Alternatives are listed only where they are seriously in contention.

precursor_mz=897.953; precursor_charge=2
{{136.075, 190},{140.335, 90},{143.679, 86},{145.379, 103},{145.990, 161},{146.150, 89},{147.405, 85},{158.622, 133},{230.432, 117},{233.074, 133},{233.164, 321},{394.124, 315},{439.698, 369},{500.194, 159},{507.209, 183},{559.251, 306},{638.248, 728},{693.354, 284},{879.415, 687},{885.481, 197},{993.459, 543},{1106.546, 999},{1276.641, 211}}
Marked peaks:
  693.354 y7
  879.415 y9
  993.459 y10
  1106.546 y11
  559.251 b6-NH3
  233.164 a2
ID: FISNGGILNGESSVSASR
Confidence in the match: highly likely, 90%
Modifications: none; Theoretical neutral mass: 1793.8908 Da; Share of listed intensity explained: 48%; Backbone bonds with an ion: 4 of 17; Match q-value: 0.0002; Measured neutral mass: 1793.891 Da; Order taken from the database: F1-I7, G10-E11, S12-R18

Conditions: Source organism: Arabidopsis thaliana. Conditions of this sample: strain: Col-0; extract: anti-YFP co-immunoprecipitate. Proteolytic enzyme: trypsin. Data acquired on Q Exactive. Fragment m/z values are singly charged equivalents where a charge could be assigned, and as recorded otherwise.